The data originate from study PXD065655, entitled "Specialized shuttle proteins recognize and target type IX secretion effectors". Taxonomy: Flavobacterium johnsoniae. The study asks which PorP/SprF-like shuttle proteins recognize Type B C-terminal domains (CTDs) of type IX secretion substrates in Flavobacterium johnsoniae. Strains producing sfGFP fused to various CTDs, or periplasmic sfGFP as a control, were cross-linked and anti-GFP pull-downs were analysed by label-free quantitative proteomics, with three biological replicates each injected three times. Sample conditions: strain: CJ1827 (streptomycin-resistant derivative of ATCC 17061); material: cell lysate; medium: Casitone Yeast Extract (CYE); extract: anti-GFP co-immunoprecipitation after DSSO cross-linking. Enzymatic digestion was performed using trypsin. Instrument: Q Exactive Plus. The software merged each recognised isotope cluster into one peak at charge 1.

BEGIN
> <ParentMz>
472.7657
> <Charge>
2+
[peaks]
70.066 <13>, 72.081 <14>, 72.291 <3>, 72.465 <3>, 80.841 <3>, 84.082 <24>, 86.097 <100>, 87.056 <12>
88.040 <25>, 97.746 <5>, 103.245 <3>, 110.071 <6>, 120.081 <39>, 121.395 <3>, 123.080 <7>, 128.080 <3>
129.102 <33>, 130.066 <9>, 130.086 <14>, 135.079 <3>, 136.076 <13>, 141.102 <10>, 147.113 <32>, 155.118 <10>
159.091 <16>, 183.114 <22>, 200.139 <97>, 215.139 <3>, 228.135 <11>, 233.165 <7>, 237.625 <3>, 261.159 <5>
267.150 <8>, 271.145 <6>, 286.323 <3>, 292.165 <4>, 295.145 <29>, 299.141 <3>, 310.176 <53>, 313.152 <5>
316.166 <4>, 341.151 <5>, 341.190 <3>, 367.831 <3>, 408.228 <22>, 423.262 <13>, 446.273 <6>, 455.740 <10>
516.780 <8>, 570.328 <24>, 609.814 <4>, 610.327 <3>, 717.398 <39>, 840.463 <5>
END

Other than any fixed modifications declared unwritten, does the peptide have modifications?
No, none to report.

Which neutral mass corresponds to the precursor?
943.517 Da, calculated as (m/z − 1.00728) × 2.

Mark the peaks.
K-NH3 immonium (84.082); L/I immonium (86.097); a1 (87.056); F immonium (120.081); y1-H2O (129.102); y1-NH3 (130.086); Y immonium (136.076); y1 (147.113); a2 (200.139); b2 (228.135); internal LF-CO (233.165); internal LF (261.159); internal FF-CO (267.150); y2-H2O (292.165); internal FF (295.145); y2 (310.176); internal LFF (408.228); y3 (423.262); y4 (570.328); y5 (717.398)

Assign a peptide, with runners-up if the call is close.
NLFFIYK
Reliability: confident, 99%

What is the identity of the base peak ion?
The m/z 86.097 peak is L/I immonium, meaning the immonium ion of leucine or isoleucine.

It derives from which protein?
SusC/RagA family TonB-linked outer membrane protein (BKM63_19120, A0A1J7BN29), residues 1015 to 1021; number of other genes with the same peptide: 4.

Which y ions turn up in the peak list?
y1, y2, y3, y4 and y5.